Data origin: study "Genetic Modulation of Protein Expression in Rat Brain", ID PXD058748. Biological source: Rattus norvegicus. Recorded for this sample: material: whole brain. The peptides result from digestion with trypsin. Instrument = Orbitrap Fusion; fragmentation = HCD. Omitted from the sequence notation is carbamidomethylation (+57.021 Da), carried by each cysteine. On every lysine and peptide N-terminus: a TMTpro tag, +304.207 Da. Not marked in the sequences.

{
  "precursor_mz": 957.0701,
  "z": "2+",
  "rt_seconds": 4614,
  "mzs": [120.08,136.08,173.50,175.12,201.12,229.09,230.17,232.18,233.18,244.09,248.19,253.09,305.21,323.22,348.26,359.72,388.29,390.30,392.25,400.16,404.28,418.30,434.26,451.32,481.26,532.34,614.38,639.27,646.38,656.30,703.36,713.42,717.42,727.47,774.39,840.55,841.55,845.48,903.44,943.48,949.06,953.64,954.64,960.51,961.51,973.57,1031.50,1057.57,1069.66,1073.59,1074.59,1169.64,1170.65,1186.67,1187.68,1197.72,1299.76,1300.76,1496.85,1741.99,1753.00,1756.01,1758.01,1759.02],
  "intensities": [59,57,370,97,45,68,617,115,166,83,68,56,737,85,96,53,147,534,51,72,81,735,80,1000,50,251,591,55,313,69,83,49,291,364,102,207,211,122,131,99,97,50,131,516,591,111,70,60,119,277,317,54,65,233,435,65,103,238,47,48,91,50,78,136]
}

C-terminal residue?
K, that is, lysine.

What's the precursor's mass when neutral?
1912.126 Da, obtained as 2 × (m/z − 1.00728).

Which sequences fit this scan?
INNAQDILLYK
ID confidence: 0.99
Lower-ranked matches: -

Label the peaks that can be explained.
imm. Y 136.08; int NN 229.09; int QD 244.09; whole tag 305.21; a1 390.30; b1 418.30; y1 451.32; b2 532.34; y2 614.38; b3 646.38; b4 717.42; y3 727.47; y4 840.55; y4 isotope 841.55; b5 845.48; b6-17 943.48; y5 953.64; b6 960.51; b6 isotope 961.51; b7 1073.59; b7 isotope 1074.59; b8-17 1169.64; b8-17 isotope 1170.65; b8 1186.67; b9 1299.76

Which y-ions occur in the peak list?
y1, y2, y3, y4 and y5.